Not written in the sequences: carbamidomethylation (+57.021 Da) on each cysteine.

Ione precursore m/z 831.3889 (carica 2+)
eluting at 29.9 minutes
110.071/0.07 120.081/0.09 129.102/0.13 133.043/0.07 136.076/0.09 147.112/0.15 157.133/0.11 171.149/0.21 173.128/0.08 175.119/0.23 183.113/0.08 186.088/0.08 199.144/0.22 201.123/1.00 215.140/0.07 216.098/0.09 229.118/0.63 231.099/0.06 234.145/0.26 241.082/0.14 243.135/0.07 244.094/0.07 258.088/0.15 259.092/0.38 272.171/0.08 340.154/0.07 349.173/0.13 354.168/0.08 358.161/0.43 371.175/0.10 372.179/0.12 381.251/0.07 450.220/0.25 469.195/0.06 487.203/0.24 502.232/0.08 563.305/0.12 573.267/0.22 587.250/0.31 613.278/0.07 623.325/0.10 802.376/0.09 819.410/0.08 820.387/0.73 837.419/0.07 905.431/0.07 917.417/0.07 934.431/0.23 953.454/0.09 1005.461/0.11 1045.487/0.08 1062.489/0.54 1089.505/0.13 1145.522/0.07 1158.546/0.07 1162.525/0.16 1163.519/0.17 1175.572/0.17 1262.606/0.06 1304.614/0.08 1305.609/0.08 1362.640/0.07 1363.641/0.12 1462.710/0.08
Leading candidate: DLEELGANPCLTN(deam)SK
Estimated confidence: confident, 99%
Modified residues: deamidation on N13 | Formula: C68H112N18O28S | Error: +1.1 ppm | Explained intensity: 69% | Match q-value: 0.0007 | Protein: Dual E2 ubiquitin-conjugating enzyme/E3 ubiquitin-protein ligase BIRC6 (BIRC6, Q9NR09) | Position in protein: 534-548 | Species: Homo sapiens | Observed mass: 1660.763 Da | Stretches of unproven order: D1-L2, P9-C10
Labelled peaks:
110.071/0.07(unassigned) 120.081/0.09(unassigned) 129.102/0.13(y1-H2O) 133.043/0.07(imm C(cam)) 136.076/0.09(unassigned) 147.112/0.15(y1) 157.133/0.11(unassigned) 171.149/0.21(unassigned) 173.128/0.08(unassigned) 175.119/0.23(unassigned) 183.113/0.08(unassigned) 186.088/0.08(int AN) 199.144/0.22(unassigned) 201.123/1.00(a2) 215.140/0.07(int LT) 216.098/0.09(unassigned) 229.118/0.63(b2) 231.099/0.06(int EE-CO) 234.145/0.26(y2) 241.082/0.14(int EE-H2O) 243.135/0.07(int LE) 244.094/0.07(unassigned) 258.088/0.15(int PC) 259.092/0.38(int EE) 272.171/0.08(unassigned) 340.154/0.07(b3-H2O) 349.173/0.13(y3) 354.168/0.08(int LEE-H2O) 358.161/0.43(b3) 371.175/0.10(int PCL) 372.179/0.12(int LEE) 381.251/0.07(unassigned) 450.220/0.25(y4) 469.195/0.06(b4-H2O) 487.203/0.24(b4) 502.232/0.08(unassigned) 563.305/0.12(y5) 573.267/0.22(unassigned) 587.250/0.31(int PCLTN(deam)) 613.278/0.07(unassigned) 623.325/0.10(unassigned) 802.376/0.09(y7-H2O) 819.410/0.08(unassigned) 820.387/0.73(y7) 837.419/0.07(unassigned) 905.431/0.07(unassigned) 917.417/0.07(unassigned) 934.431/0.23(y8) 953.454/0.09(unassigned) 1005.461/0.11(y9) 1045.487/0.08(unassigned) 1062.489/0.54(y10) 1089.505/0.13(unassigned) 1145.522/0.07(unassigned) 1158.546/0.07(y11-NH3) 1162.525/0.16(unassigned) 1163.519/0.17(unassigned) 1175.572/0.17(y11) 1262.606/0.06(unassigned) 1304.614/0.08(y12) 1305.609/0.08(y12 isotope) 1362.640/0.07(unassigned) 1363.641/0.12(unassigned) 1462.710/0.08(unassigned)

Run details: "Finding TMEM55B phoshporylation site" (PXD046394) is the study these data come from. Sample from Homo sapiens. Sample details: strain: U2OS; material: cells; genotype: TMEM55B wild type-GFP expression (adenovirus); extract: GFP pull-down, gel band, chymotrypsin digest. Note that the data were acquired on Orbitrap Fusion Lumos with HCD fragmentation.